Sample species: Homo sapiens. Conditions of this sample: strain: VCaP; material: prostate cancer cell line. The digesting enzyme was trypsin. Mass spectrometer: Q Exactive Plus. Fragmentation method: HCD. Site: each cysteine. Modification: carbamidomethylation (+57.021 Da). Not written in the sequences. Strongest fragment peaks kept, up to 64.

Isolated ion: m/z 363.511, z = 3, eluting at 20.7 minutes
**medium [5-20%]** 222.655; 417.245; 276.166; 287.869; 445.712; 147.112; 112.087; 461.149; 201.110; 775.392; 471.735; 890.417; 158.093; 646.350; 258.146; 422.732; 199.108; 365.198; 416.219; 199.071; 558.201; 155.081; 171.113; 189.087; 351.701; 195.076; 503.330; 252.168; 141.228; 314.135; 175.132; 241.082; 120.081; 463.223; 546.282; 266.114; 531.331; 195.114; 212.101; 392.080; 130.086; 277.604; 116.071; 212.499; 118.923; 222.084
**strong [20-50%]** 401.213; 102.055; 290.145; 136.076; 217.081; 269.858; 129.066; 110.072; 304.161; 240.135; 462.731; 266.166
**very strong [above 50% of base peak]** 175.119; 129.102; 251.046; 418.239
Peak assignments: 175.119: y1 +R, 290.145: y2 +D, 418.239: y3 +K, 531.331: y4 +L, 266.166: y4 2+, 646.350: y5 +D, 775.392: y6 +E, 890.417: y7 +D, 445.712: y7 2+, 199.108: b2 +PT, 314.135: b3 +D, 558.201: b5 +ED, 158.093: y1-NH3, 401.213: y3-NH3, 201.110: y3-NH3 2+, 171.113: a2, 461.149: internal TDED, 102.055: immonium E, 112.087: immonium R-NH3
Proposed sequence: PTDEDLKDR (0.99)
Modifications: none | Chemical formula: C44H73N13O19 | Cleavages seen: 7 of 8 | Source protein: Heterogeneous nuclear ribonucleoprotein U-like protein 1 (HNRNPUL1, Q9BUJ2) | Protein positions: 533-541 | Species: Homo sapiens | Order taken from the database: P1-T2